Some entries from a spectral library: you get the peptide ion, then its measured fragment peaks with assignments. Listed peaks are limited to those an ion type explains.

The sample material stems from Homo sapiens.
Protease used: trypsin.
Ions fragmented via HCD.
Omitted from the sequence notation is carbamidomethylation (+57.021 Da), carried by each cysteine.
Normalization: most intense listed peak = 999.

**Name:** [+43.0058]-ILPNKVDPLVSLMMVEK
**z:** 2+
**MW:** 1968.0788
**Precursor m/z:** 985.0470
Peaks
129.103[189] a1,147.113[51] y1,157.097[309] b1,212.103[152] int. PN,
258.145[46] y2-H2O,270.182[206] b2,276.155[54] y2,340.199[358] int. PNK,
375.224[136] y3,439.268[79] int. PNKV,554.294[207] int. PNKVD,566.838[48] b10 2+,
601.349[45] b11-H2O 2+,637.306[39] y5,657.895[147] b12-H2O 2+,708.442[76] b6,
823.467[79] b7,837.421[70] y7,841.946[41] y15-NH3 2+,850.460[999] y15 2+,
907.000[315] y16 2+,976.535[199] precursor-NH3 2+,1146.627[379] y10,1261.657[272] y11,
1360.713[171] y12,1699.903[176] y15
How sure: 0.99

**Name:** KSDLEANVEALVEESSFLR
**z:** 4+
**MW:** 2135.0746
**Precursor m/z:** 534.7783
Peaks
120.082[158] immonium F,157.134[76] int. AL-CO,175.120[258] y1,185.129[135] int. AL,
185.166[69] int. LV-CO,186.088[53] int. AN,201.087[184] int. EA,201.124[134] int. DL-CO,
213.161[49] int. LV,229.119[286] int. DL,241.082[76] int. EE-H2O,259.094[75] int. EE,
271.177[67] y2-NH3,288.206[325] y2,300.157[57] int. VEA,305.173[71] y5 2+,
314.172[162] int. LEA,414.199[47] int. EANV,429.222[50] b8 2+,435.274[682] y3,
444.248[201] b4,485.236[56] b9-NH3 2+,522.306[706] y4,529.263[238] b10 2+,
573.292[449] b5,577.292[50] b11-NH3 2+,591.326[45] y5-H2O,609.338[999] y5,
644.327[295] b6,720.371[209] y6-H2O,738.381[778] y6,741.341[307] b7-NH3,
758.370[594] b7,849.418[314] y7-H2O,857.433[307] b8,867.424[700] y7,
948.483[76] y8-H2O,966.492[283] y8,969.454[63] b9-NH3,986.479[194] b9,
1040.479[72] b10-NH3,1057.518[497] b10,1079.583[57] y9,1170.600[226] b11
How sure: 0.99